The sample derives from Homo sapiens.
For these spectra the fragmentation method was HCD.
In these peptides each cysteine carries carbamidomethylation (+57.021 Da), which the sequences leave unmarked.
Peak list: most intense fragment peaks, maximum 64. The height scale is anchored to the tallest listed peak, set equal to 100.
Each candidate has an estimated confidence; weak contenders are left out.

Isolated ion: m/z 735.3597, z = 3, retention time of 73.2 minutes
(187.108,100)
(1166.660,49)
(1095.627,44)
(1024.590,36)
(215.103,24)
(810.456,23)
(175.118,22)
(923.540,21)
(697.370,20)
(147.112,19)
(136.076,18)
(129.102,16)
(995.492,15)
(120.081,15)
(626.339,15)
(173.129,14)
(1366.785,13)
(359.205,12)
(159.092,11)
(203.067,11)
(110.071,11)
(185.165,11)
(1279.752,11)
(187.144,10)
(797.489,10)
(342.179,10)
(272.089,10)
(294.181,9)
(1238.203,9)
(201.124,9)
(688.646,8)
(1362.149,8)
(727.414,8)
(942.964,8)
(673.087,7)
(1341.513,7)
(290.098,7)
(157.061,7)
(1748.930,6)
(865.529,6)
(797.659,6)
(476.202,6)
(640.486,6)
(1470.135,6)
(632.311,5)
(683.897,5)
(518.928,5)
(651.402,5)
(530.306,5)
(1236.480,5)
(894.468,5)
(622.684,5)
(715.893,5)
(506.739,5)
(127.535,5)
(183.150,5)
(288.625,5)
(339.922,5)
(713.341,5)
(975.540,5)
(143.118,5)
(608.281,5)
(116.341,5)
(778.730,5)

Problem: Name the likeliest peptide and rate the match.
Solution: DVSDSSCSSLAATLLANHSLR
Chance of being right: 0.99

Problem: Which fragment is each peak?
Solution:
110.071  imm H
173.129  int. SL-28
175.118  y1
187.108  a2
201.124  int. SL
203.067  int. SD
215.103  b2
272.089  int. SDS-18
290.098  int. SDS
626.339  y5
683.897  y13^2
697.370  y6
727.414  y14^2
810.456  y7
894.468  y17^2
923.540  y8
942.964  y18-18^2
995.492  y19^2
1024.590  y9
1095.627  y10
1166.660  y11
1279.752  y12
1366.785  y13